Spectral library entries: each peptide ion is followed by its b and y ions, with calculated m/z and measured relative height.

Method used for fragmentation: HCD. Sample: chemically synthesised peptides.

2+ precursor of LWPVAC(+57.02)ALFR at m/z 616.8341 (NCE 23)
300.171   32 [b2+]
467.252   100 [y8++]
560.292   5 [y9++]
666.339   3 [y5+]
737.376   5 [y6+]
933.497   66 [y8+]

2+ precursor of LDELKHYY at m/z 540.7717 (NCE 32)
182.081   43 [y1+]
229.118   88 [b2+]
345.145   53 [y2+]
358.161   52 [b3+]
362.195   6 [y5++]
368.703   8 [b6++]
426.716   17 [y6++]
450.235   14 [b7++]
471.245   12 [b4+]
482.203   100 [y3+]
484.230   64 [y7++]
599.340   6 [b5+]
610.298   36 [y4+]
723.382   31 [y5+]
736.399   17 [b6+]
852.425   34 [y6+]
899.462   11 [b7+]
967.452   59 [y7+]

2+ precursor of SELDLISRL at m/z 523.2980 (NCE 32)
132.102   1 [y1+]
217.082   89 [b2+]
288.203   4 [y2+]
301.205   1 [y5++]
330.166   8 [b3+]
375.235   38 [y3+]
445.193   12 [b4+]
488.319   56 [y4+]
558.277   3 [b5+]
601.403   60 [y5+]
716.430   100 [y6+]
829.514   90 [y7+]
958.557   1 [y8+]